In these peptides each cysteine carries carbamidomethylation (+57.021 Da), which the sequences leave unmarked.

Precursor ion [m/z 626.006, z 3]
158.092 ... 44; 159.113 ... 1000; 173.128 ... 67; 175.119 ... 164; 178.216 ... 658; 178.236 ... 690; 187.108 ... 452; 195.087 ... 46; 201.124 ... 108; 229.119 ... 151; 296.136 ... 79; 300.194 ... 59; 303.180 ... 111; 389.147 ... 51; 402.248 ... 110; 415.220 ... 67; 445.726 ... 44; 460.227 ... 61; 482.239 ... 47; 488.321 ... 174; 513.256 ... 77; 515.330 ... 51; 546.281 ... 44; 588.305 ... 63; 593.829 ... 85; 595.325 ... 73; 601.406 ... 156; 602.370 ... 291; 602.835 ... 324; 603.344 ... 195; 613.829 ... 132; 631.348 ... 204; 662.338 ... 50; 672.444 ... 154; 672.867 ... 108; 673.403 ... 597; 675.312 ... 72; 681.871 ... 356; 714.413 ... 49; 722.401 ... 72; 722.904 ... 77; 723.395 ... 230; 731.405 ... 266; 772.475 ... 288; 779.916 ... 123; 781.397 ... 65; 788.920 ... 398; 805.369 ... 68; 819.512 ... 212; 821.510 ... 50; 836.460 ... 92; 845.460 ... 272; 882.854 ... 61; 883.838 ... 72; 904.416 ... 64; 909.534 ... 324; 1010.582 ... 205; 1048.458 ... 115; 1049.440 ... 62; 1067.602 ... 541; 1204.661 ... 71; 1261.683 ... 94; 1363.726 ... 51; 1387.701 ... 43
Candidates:
1) SVIDVTGHGTHVASIVAGR (99%)
Modifications: none
Theoretical neutral mass: 1874.9963 Da
Order not shown by the fragments: S1-V2, A17-G18
Fragment ions:
175.119,y1+
303.180,y3+
402.248,y4+
515.330,y5+
602.370,y6+
673.403,y7+
772.475,y8+
909.534,y9+
1010.582,y10+
1067.602,y11+
1204.661,y12+
602.835,y12++
1261.683,y13+
631.348,y13++
681.871,y14++
731.405,y15++
788.920,y16++
845.460,y17++
187.108,b2+
300.194,b3+
415.220,b4+
158.092,y1-NH3+
593.829,y12-H2O++
672.867,y14-H2O++
722.401,y15-H2O++
779.916,y16-H2O++
836.460,y17-H2O++
159.113,a2+
173.128,VT-CO internal
195.087,GH internal
201.124,VT internal
229.119,ID internal
296.136,TGH internal
722.904,y15-H2O++ isotope

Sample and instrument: Material from Arabidopsis thaliana was analysed. Conditions of this sample: strain: Col-0; method: IP-MS, 140 min gradient, Orbitrap. The digestion used trypsin. Fragmentation was done with HCD.